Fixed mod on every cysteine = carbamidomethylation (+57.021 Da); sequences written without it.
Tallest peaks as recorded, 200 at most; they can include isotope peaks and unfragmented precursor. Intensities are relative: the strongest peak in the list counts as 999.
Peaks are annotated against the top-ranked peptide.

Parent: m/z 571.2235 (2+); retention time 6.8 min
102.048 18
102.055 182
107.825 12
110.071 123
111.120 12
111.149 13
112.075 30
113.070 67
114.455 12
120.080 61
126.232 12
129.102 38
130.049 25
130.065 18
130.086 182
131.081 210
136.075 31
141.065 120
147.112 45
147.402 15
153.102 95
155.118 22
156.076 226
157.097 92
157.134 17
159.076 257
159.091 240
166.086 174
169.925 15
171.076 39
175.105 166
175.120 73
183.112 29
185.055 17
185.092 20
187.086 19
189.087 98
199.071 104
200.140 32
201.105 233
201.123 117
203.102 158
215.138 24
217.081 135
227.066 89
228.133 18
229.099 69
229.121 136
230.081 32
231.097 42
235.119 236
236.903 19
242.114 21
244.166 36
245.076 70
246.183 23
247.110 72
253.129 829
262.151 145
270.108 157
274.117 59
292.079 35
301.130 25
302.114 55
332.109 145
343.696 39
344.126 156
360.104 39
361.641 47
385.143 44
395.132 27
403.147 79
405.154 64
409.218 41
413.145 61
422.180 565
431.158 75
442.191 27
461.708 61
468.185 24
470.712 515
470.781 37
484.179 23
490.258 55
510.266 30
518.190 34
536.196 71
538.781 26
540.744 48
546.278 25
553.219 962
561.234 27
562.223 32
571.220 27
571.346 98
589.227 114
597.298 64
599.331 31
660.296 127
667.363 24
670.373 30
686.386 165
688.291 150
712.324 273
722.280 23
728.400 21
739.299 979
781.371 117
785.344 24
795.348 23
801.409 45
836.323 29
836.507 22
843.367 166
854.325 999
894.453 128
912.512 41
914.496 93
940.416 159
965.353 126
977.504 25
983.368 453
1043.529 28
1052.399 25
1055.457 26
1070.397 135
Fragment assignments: [(175.12, "y1"), (262.15, "y2"), (422.18, "y3"), (553.22, "y4"), (739.30, "y5"), (854.33, "y6"), (983.37, "y7"), (1070.40, "y8"), (159.08, "b2"), (403.15, "b4"), (589.23, "b5"), (405.15, "y3-NH3"), (536.20, "y4-NH3"), (722.28, "y5-NH3"), (361.64, "y5-NH3^2"), (836.32, "y6-H2O"), (965.35, "y7-H2O"), (1052.40, "y8-H2O"), (141.07, "b2-H2O"), (270.11, "b3-H2O"), (131.08, "a2"), (562.22, "prec-H2O^2"), (571.22, "prec^2"), (189.09, "SE-CO internal"), (199.07, "SE-H2O internal"), (217.08, "SE internal"), (227.07, "ED-H2O internal"), (245.08, "ED internal"), (274.12, "DW-CO internal"), (292.08, "MC internal"), (302.11, "DW internal"), (332.11, "SED internal"), (413.15, "EDW-H2O internal"), (431.16, "EDW internal"), (518.19, "SEDW internal"), (102.06, "imm. E"), (159.09, "imm. W")]
Ranked matches: {"ASEDWMCSR": 0.99}
Modified residues: only the fixed ones
Monoisotopic mass: 1140.4328 Da
Error: -0.3 ppm
Bond coverage: 8 of 8
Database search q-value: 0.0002
Neutral mass: 1140.432 Da
Order not fixed by the main ion series: none

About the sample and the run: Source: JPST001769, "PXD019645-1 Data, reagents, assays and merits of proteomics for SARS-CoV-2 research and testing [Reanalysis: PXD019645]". Peptides were generated by digestion with trypsin. Instrument for these spectra: Orbitrap Fusion Lumos.